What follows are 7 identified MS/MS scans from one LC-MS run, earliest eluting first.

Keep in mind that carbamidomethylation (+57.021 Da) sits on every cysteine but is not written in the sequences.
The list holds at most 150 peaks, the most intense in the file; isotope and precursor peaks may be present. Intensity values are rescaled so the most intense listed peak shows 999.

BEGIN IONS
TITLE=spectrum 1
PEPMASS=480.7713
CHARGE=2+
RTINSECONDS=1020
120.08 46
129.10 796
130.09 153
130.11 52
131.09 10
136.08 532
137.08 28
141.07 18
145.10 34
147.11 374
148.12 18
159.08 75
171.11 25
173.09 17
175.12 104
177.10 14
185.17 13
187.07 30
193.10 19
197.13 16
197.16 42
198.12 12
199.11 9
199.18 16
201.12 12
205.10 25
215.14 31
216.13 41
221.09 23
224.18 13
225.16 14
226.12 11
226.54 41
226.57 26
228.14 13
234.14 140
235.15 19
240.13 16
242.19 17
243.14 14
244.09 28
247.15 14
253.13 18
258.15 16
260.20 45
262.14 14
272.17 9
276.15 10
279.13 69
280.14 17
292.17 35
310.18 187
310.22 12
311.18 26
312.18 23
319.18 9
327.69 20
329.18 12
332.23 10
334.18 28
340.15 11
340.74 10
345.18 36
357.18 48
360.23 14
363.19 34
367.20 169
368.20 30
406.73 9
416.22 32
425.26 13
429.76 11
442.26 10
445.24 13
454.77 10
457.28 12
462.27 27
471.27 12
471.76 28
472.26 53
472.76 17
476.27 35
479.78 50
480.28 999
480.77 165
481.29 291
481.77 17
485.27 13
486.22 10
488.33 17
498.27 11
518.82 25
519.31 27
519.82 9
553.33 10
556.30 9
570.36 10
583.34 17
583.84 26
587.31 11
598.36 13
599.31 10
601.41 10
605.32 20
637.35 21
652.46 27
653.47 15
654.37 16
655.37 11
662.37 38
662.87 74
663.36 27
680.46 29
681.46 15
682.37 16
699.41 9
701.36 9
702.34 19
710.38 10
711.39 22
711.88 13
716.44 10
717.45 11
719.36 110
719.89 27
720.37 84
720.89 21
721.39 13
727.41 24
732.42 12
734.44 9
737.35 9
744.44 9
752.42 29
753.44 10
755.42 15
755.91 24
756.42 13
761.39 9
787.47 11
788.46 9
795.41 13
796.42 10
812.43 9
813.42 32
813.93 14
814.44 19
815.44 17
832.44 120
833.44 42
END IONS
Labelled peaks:
  147.11 y1
  234.14 y2
  363.19 y3
  476.27 y4
  605.32 y5
  719.36 y6
  832.44 y7
  242.19 b2
  485.27 b4
  243.14 b4^2
  598.36 b5
  727.41 b6
  814.44 b7
  129.10 y1-H2O
  130.09 y1-NH3
  216.13 y2-H2O
  345.18 y3-H2O
  587.31 y5-H2O
  702.34 y6-NH3
  224.18 b2-H2O
  225.16 b2-NH3
  710.38 b6-NH3
  796.42 b7-H2O
  457.28 a4
  570.36 a5
  471.76 p-H2O^2
  472.26 p-NH3^2
  480.77 p^2
  357.18 internal LNE
  486.22 internal NELE
  130.11 y1-H2O+i
  131.09 y1-NH3+i
  148.12 y1+i
  235.15 y2+i
  815.44 b7+i
  833.44 y7+i
Suggested sequence: KLNELESK
Match probability: 0.99
Matched intensity: 36%; Order taken from the database: none

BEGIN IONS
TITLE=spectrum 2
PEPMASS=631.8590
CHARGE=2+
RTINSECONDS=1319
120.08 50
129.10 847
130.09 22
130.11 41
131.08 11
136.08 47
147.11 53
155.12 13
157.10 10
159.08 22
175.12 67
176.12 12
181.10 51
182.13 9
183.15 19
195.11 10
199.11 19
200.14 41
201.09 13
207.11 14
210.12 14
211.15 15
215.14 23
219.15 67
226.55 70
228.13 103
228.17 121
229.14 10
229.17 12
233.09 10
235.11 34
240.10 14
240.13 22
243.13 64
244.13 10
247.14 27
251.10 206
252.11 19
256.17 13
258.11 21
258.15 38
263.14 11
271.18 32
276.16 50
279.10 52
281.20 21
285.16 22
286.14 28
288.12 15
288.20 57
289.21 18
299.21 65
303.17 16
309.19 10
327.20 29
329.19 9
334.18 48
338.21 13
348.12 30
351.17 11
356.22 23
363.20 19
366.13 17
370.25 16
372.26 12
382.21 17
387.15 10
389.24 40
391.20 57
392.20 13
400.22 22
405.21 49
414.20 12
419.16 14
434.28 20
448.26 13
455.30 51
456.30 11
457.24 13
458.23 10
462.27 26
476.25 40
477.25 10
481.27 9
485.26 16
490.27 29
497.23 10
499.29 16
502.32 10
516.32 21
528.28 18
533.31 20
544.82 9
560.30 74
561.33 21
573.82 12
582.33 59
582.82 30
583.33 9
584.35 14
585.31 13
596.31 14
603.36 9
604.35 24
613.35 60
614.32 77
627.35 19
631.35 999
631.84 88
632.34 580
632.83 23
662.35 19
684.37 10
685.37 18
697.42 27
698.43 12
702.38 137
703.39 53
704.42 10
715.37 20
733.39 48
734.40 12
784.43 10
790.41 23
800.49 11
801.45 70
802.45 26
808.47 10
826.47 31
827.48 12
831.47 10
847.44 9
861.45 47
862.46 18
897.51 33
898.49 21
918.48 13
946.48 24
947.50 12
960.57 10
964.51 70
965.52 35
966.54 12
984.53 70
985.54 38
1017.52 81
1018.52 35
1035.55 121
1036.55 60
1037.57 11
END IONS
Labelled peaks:
  303.17 y3
  560.30 y5
  702.38 y7
  801.45 y8
  964.51 y9
  1035.55 y10
  582.33 y11^2
  228.17 b2
  299.21 b3
  462.27 b4
  157.10 y2-H2O
  285.16 y3-H2O
  286.14 y3-NH3
  414.20 y4-H2O
  614.32 y6-NH3
  684.37 y7-H2O
  573.82 y11-NH3^2
  211.15 b2-NH3
  281.20 b3-H2O
  434.28 a4
  271.18 internal AAK
  334.18 internal AYV
  363.20 internal KAY
  370.25 internal VAAK
  400.22 internal AAKE
  405.21 internal AYVA
  457.24 internal AKEQ
  136.08 imm(Y)
  229.17 b2+i
  582.82 y11^2+i
  703.39 y7+i
  802.45 y8+i
  965.52 y9+i
  1036.55 y10+i
Suggested sequence: VKAYVAAKEQGV
Match probability: 0.99
Matched intensity: 21%; Order taken from the database: K8-E9, Q10-V12

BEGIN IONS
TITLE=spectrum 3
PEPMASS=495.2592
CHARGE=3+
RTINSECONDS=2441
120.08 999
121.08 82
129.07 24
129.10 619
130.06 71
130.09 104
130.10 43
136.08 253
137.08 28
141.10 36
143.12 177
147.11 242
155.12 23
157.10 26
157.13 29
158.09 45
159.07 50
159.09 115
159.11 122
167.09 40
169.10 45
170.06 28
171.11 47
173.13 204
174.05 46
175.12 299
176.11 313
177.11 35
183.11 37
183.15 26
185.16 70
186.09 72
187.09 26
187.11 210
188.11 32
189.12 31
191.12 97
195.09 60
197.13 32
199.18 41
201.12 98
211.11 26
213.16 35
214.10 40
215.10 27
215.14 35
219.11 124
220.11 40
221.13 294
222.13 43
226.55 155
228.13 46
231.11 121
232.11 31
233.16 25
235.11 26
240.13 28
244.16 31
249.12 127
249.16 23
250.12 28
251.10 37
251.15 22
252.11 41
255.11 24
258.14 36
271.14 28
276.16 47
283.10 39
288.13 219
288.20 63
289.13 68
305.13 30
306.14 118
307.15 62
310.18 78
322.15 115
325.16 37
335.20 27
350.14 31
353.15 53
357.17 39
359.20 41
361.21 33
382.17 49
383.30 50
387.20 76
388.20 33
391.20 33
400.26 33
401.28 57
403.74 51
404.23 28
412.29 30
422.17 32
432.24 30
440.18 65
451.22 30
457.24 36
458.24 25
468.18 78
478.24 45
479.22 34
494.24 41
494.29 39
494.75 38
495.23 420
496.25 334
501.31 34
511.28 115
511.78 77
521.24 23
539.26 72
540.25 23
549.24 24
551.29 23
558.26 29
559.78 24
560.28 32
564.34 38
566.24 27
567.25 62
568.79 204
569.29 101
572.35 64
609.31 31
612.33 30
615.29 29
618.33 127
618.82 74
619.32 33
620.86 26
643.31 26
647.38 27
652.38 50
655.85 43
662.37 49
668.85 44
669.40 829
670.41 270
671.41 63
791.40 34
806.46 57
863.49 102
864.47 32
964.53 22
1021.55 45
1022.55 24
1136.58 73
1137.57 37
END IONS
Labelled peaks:
  175.12 y1
  501.31 y4
  572.35 y5
  669.40 y6
  335.20 y6^2
  806.46 y7
  403.74 y7^2
  863.49 y8
  432.24 y8^2
  964.53 y9
  1021.55 y10
  511.28 y10^2
  1136.58 y11
  568.79 y11^2
  618.33 y12^2
  668.85 y13^2
  249.12 b2
  158.09 y1-NH3
  652.38 y6-NH3
  559.78 y11-H2O^2
  560.28 y11-NH3^2
  231.11 b2-H2O
  540.25 b11-H2O^2
  221.13 a2
  120.08 imm(F)
  121.08 imm(F)+i
  404.23 y7^2+i
  511.78 y10^2+i
  569.29 y11^2+i
  670.41 y6+i
  671.41 y6+2i
  1022.55 y10+i
Suggested sequence: FTVDGTGHPANLVR
Match probability: 0.99
Matched intensity: 36%; Order taken from the database: N11-V13

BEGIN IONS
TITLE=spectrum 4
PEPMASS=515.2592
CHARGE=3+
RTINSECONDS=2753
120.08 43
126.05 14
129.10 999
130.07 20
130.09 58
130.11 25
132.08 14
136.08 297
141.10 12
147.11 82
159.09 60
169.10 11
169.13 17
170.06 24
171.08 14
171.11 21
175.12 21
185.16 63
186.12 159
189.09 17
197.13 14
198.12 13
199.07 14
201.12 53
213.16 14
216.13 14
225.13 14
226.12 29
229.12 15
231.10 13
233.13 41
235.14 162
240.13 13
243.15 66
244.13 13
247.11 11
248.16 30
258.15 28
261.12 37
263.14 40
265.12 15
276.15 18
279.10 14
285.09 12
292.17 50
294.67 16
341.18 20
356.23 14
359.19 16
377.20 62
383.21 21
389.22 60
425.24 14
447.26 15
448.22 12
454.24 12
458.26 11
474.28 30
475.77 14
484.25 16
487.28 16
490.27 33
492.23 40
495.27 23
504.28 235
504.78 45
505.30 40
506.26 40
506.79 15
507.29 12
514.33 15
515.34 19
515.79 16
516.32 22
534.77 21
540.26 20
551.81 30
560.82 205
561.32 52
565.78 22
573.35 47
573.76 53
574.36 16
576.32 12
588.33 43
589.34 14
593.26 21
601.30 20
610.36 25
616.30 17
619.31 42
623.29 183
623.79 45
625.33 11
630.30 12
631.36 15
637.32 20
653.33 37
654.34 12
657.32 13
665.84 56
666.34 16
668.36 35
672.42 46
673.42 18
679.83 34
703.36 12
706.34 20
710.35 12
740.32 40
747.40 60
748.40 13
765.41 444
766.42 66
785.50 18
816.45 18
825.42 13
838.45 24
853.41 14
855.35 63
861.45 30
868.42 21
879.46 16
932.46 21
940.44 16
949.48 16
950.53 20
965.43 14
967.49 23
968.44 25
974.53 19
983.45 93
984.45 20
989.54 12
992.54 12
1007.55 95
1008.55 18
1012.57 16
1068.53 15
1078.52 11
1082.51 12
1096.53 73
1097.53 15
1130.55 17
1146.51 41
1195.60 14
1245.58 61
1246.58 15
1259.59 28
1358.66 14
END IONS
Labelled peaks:
  147.11 y1
  248.16 y2
  588.33 y5
  294.67 y5^2
  703.36 y6
  816.45 y7
  458.26 y8^2
  1012.57 y9
  506.79 y9^2
  129.10 y1-H2O
  130.09 y1-NH3
  159.09 imm(W)
  130.11 y1-H2O+i
  507.29 y9^2+i
  589.34 y5+i
Suggested sequence: WDTEPVIDPKDTK
Match probability: 0.90
Matched intensity: 22%; Order taken from the database: W1-E4, P9-D11

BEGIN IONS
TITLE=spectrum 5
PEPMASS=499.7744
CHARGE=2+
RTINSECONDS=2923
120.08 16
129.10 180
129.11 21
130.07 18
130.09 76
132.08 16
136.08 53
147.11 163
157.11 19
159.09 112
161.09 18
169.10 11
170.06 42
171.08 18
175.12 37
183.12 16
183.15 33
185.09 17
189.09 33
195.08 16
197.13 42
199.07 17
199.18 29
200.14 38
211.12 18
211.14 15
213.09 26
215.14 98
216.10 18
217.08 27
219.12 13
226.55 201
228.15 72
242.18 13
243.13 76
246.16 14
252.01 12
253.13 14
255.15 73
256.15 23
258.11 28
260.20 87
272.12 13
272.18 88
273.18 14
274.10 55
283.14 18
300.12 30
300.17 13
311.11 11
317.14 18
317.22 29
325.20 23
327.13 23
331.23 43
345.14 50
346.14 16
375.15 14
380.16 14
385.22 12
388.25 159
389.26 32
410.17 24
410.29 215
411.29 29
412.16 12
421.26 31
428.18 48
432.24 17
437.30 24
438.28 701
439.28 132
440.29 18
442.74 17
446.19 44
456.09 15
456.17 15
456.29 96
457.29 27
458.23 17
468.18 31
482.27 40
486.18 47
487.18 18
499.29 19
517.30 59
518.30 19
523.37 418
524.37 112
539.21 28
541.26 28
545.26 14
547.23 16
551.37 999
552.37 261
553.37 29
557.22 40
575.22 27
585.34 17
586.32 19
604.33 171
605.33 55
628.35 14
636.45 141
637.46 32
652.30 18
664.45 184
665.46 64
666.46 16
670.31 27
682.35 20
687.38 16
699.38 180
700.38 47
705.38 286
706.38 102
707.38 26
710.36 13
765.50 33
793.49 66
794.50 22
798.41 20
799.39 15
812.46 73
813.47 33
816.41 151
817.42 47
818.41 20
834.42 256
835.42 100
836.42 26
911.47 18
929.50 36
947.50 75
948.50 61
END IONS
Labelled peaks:
  175.12 y1
  246.16 y2
  456.29 y4
  585.34 y5
  699.38 y6
  812.46 y7
  300.17 b2
  157.11 y1-H2O
  682.35 y6-NH3
  272.18 a2
  129.11 imm(R)
  159.09 imm(W)
  273.18 a2+i
  457.29 y4+i
  700.38 y6+i
  813.47 y7+i
Suggested sequence: WLNEPIAR
Match probability: 0.90
Matched intensity: 9%; Order taken from the database: P5-I6
Likely interfering peptide: RAPLIIETSEGAIK/3 at m/z 499.96, with y1 147.11, b2 228.15, y2 260.20, b3 325.20, y3 331.23, y4 388.25, b4 438.28, y5 517.30, b5 551.37, y6 604.33, b6 664.45, y7 705.38, b7 793.49, y8 834.42, y9 947.50

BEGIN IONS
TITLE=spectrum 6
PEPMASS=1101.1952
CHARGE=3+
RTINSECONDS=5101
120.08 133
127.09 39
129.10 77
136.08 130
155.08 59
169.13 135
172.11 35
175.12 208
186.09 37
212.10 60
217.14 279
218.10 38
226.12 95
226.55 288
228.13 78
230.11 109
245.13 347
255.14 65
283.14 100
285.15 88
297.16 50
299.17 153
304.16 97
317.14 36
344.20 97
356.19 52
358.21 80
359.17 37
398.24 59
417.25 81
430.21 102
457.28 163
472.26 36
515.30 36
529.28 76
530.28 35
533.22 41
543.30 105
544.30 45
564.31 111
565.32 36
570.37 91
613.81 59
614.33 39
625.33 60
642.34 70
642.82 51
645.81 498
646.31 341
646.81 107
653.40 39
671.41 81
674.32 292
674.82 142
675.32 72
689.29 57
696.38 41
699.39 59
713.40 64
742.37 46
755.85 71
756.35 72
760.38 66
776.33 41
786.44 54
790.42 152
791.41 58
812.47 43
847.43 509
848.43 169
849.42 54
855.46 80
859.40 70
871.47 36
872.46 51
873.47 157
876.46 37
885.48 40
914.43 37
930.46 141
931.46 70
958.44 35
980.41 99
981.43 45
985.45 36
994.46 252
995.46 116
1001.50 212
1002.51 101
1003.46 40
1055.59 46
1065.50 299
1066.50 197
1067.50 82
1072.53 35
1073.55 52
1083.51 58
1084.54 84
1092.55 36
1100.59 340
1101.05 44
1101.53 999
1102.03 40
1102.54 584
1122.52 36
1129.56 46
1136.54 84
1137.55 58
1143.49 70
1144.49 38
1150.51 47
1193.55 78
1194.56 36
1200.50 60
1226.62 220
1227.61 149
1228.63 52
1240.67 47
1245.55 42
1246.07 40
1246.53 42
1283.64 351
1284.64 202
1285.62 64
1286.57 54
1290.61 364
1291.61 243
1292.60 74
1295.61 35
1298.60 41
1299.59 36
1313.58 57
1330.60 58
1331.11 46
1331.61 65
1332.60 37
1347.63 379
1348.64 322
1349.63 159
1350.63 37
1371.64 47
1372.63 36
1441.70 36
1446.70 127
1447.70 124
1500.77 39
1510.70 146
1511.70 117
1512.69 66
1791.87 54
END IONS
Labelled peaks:
  175.12 y1
  304.16 y2
  417.25 y3
  564.31 y4
  790.42 y6
  847.43 y7
  994.46 y8
  1065.50 y9
  1136.54 y10
  1193.55 y11
  1290.61 y12
  645.81 y12^2
  1347.63 y13
  674.32 y13^2
  1510.70 y14
  755.85 y14^2
  1245.55 y23^2
  1330.60 y25^2
  245.13 b2
  358.21 b3
  472.26 b4
  543.30 b5
  713.40 b7
  812.47 b8
  1055.59 b10
  1240.67 b12
  1500.77 b14
  1791.87 b17
  1083.51 b21^2
  930.46 y8-CH4SO
  1001.50 y9-CH4SO
  1129.56 y11-CH4SO
  1226.62 y12-CH4SO
  613.81 y12-CH4SO^2
  1283.64 y13-CH4SO
  1446.70 y14-CH4SO
  1286.57 y24-NH3^2
  1298.60 y25-CH4SO^2
  1371.64 y26-NH3^2
  625.33 b6-NH3
  696.38 b7-NH3
  742.37 b14-NH3^2
  217.14 a2
  515.30 a5
  127.09 internal GP-CO
  155.08 internal GP
  186.09 internal NA
  212.10 internal GPG
  226.12 internal PGA
  228.13 internal IN
  283.14 internal GPGA
  285.15 internal NAV
  297.16 internal PGAA
  299.17 internal INA
  356.19 internal NAVA
  359.17 internal MIN
  398.24 internal INAV
  430.21 internal MINA
  120.08 imm(F)
  136.08 imm(Y)
  544.30 b5+i
  646.31 y12^2+i
  646.81 y12^2+2i
  674.82 y13^2+i
  675.32 y13^2+2i
  756.35 y14^2+i
  848.43 y7+i
  995.46 y8+i
  1002.51 y9-CH4SO+i
  1066.50 y9+i
  1067.50 y9+2i
  1137.55 y10+i
  1194.56 y11+i
  1227.61 y12-CH4SO+i
  1284.64 y13-CH4SO+i
  1291.61 y12+i
  1331.11 y25^2+i
  1331.61 y25^2+2i
  1348.64 y13+i
  1349.63 y13+2i
  1350.63 y13+3i
  1447.70 y14-CH4SO+i
  1511.70 y14+i
Suggested sequence: LMINAVAVKDGQMESGFYGPGAAM(+15.99)GPEFLER
Match probability: 0.99
Matched intensity: 65%; Order taken from the database: L1-M2, K9-D10, G11-Q12, M13-E14, S15-F17, P26-E27

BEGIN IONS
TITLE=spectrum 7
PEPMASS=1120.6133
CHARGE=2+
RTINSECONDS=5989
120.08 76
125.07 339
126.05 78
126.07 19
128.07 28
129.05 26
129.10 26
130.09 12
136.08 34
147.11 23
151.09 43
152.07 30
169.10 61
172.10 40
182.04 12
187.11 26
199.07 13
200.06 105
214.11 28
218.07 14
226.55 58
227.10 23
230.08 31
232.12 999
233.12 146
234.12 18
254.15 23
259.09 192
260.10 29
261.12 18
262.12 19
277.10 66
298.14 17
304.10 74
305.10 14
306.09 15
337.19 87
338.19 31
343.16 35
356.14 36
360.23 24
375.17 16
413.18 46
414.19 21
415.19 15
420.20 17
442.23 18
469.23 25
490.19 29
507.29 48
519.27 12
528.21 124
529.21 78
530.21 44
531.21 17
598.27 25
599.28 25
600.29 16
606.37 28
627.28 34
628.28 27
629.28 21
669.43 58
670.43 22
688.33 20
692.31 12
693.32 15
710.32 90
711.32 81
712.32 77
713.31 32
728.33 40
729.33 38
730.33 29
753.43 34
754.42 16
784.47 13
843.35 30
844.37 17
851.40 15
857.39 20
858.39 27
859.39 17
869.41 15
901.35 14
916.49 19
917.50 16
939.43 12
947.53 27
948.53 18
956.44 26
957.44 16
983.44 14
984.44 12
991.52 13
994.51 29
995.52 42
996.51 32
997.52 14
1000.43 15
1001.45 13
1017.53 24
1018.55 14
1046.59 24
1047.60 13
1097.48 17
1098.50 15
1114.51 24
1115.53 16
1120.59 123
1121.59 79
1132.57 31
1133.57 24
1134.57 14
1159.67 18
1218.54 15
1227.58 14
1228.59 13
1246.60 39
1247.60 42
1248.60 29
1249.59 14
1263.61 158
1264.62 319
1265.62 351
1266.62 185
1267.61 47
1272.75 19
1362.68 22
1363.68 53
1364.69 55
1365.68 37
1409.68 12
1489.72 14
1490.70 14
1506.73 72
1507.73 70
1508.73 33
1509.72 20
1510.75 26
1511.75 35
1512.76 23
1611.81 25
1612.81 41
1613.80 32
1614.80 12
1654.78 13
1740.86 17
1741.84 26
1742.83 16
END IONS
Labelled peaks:
  147.11 y1
  669.43 y6
  784.47 y7
  947.53 y8
  1046.59 y9
  1159.67 y10
  1272.75 y11
  230.08 b2
  343.16 b3
  442.23 b4
  869.41 b7
  129.10 y1-H2O
  130.09 y1-NH3
  688.33 b6-H2O
  851.40 b7-H2O
  136.08 imm(Y)
  670.43 y6+i
  948.53 y8+i
  1047.60 y9+i
Suggested sequence: DNLVYTYVLLVYDPAQILK
Match probability: 0.90
Matched intensity: 6%; Order taken from the database: D1-N2, Y5-Y7, P14-L18

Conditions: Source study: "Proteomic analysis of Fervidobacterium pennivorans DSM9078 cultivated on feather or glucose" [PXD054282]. Taxonomy: Fervidobacterium pennivorans DSM 9078. The study asks which enzymes the thermophilic anaerobe Fervidobacterium pennivorans DSM 9078 uses to degrade chicken feather keratin. Cells were grown with feather or glucose as the sole carbon source, and both the cellular proteome and the exoproteome were analysed by label-free shotgun proteomics. Sample details: strain: DSM 9078; genome: CP003260. Proteins were proteolysed with trypsin. Acquired on Orbitrap Exploris 480.